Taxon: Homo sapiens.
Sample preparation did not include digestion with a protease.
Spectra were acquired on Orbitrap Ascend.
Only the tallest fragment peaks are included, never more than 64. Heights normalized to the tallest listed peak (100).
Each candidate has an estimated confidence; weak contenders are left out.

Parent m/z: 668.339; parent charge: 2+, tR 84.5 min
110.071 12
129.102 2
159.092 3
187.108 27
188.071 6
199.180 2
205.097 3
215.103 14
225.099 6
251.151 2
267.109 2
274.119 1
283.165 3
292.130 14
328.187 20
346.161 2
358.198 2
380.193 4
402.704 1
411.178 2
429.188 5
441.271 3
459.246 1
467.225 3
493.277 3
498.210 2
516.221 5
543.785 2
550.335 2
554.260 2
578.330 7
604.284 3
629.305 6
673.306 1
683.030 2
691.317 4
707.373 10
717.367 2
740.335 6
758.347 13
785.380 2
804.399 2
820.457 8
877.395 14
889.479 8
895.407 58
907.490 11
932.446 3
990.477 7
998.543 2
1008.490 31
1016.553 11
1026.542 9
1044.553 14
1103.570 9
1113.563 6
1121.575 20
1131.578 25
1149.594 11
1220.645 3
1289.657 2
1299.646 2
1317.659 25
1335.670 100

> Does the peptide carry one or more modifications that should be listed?
No, there is none to report.

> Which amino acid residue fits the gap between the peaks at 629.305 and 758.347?
The residue mass of glutamate (E) is 129.043, which matches the gap of 129.042.

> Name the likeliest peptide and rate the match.
DVIIHEISHSW, 99%

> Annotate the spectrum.
205.097 is y1, 292.130 is y2, 429.188 is y3, 516.221 is y4, 629.305 is y5, 758.347 is y6, 895.407 is y7, 1008.490 is y8, 1121.575 is y9, 1220.645 is y10, 215.103 is b2, 328.187 is b3, 441.271 is b4, 578.330 is b5, 707.373 is b6, 820.457 is b7, 907.490 is b8, 1044.553 is b9, 1131.578 is b10, 274.119 is y2-18, 411.178 is y3-18, 498.210 is y4-18, 740.335 is y6-18, 877.395 is y7-18, 990.477 is y8-18, 1103.570 is y9-18, 889.479 is b8-18, 1026.542 is b9-18, 1113.563 is b10-18, 187.108 is a2, 550.335 is a5, 1016.553 is a9, 1335.670 is precursor, 225.099 is internal SH, 251.151 is internal IH, 267.109 is internal HE, 380.193 is internal IHE, 467.225 is internal HEIS, 493.277 is internal IIHE, 110.071 is imm(H), 159.092 is imm(W)

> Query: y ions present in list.
y1, y2, y3, y4, y5, y6, y7, y8, y9 and y10.